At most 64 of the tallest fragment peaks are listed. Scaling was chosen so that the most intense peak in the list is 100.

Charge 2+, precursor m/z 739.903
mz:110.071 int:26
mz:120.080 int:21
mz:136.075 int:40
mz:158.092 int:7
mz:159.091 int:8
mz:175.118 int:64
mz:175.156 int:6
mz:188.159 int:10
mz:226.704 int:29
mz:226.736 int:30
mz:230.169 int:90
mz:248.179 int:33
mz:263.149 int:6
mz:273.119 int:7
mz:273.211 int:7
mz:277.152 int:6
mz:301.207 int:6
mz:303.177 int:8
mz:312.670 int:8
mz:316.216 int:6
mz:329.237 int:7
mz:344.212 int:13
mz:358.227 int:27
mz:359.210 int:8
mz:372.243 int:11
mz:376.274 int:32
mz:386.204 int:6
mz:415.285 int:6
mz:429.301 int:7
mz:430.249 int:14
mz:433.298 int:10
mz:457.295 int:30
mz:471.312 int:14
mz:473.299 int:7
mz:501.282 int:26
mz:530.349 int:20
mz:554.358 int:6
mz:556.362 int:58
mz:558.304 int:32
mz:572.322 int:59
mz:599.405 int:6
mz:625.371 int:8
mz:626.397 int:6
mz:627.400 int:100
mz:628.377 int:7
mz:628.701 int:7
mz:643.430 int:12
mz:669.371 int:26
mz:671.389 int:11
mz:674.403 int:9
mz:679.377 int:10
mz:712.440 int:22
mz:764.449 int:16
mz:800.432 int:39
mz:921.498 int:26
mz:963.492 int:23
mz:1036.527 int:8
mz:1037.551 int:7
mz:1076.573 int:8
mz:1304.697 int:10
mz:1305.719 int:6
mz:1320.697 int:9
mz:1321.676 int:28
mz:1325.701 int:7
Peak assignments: 175.12 y1, 679.38 y5, 921.50 y7, 1036.53 y8, 344.21 b1, 558.30 b3, 671.39 b4, 800.43 b5, 963.49 b6, 1076.57 b7, 1304.70 b9, 158.09 y1-NH3, 273.12 y2-NH3, 386.20 y3-NH3, 316.22 a1, 415.29 a2, 136.08 imm(Y), 230.17 whole tag, 1305.72 b9 iso1
Top candidate: [TMT6plex]-NVDLEYLLDR
Match confidence: 99%
Mods: a TMT 6/10/11-plex tag on the N-terminus | Share of listed intensity explained: 34% | Backbone bonds with an ion: 8 of 9 | Residues the ladder does not order: L8-D9

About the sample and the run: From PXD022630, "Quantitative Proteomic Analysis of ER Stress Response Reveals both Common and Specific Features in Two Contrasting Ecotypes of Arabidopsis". This sample is of Arabidopsis thaliana origin. The study compares the proteome response to endoplasmic reticulum stress, induced by tunicamycin, in seedlings of two Arabidopsis ecotypes (Col and Ler) differing in stress sensitivity, with a bzip28 bzip60 double mutant in the Col background as a further control. Untreated and treated seedlings were analysed in three biological replicates using TMT isobaric labelling, so each run holds a mix of conditions. Experimental condition: material: whole seedlings. Proteins were proteolysed with trypsin. MS instrument: Q Exactive | fragmentation: HCD.